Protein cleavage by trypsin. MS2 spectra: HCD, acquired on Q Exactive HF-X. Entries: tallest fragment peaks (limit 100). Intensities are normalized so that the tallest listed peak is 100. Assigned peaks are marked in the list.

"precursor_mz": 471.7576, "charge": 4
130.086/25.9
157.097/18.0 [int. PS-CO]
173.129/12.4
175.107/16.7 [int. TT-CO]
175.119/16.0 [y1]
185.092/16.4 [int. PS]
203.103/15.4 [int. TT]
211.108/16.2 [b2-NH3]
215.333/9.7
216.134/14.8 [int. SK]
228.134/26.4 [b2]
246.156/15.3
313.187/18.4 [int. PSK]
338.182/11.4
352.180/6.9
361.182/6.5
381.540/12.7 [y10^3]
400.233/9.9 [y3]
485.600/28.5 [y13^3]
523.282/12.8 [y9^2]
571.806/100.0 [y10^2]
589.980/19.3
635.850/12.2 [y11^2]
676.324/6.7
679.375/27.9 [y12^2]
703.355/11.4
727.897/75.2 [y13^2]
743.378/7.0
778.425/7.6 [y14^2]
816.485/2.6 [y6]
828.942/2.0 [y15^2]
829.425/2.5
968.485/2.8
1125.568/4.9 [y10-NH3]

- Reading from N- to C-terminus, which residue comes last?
  R, arginine.

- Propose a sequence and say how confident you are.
    VQTTPSKPGGDRFIPQR (near certain, 99%)

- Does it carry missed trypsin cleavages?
  The chain stayed uncut after R12, which makes 1.

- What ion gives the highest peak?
  Ion y10^2 is the peak at m/z 571.806: the last 10 residues (PGGDRFIPQR), charge 2+.